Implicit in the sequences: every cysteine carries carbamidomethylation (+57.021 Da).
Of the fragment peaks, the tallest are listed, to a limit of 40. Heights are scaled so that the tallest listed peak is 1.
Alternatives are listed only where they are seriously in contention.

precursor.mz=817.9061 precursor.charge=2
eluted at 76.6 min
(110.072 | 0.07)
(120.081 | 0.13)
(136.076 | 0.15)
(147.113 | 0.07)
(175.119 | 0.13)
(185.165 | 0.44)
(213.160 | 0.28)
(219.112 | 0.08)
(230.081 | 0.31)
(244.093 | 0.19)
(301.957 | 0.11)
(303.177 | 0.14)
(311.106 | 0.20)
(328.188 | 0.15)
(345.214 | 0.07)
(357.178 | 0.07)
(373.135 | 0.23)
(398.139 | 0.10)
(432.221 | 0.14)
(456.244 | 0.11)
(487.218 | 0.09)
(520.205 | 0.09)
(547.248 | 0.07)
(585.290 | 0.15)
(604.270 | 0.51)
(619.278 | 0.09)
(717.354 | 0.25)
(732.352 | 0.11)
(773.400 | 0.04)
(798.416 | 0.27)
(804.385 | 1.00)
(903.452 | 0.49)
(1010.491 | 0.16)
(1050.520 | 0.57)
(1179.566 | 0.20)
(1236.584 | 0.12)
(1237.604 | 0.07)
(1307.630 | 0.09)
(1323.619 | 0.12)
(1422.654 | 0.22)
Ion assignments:
imm. F	120.08
y1	175.12
a2	185.17
b2	213.16
int. DQ	244.09
y2	303.18
b3	328.19
int. LDQ	357.18
int. DQE	373.14
y3	432.22
b4	456.24
int. DQEF	520.21
y4	547.25
b5	585.29
y5	604.27
y6	717.35
b6	732.35
y7	804.39
y8	903.45
y9	1050.52
y10	1179.57
y11	1307.63
y12	1422.65
First choice: VLDQEFVSLGDEQR, 99%
Elemental formula: C70H111N19O26 | Calculated monoisotopic mass: 1633.7948 Da | Error: +1.8 ppm | Matched intensity: 73% | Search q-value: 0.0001 | Precursor neutral mass: 1633.798 Da | Residues whose order the peaks leave open: V1-L2

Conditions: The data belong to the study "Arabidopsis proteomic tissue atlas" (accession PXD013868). In terms of species, the sample is from Arabidopsis thaliana. Conditions of this sample: strain: Columbia-0; genotype: wild type. Proteins were digested with trypsin. Mass spectrometer: Q Exactive HF. Fragmentation method: HCD.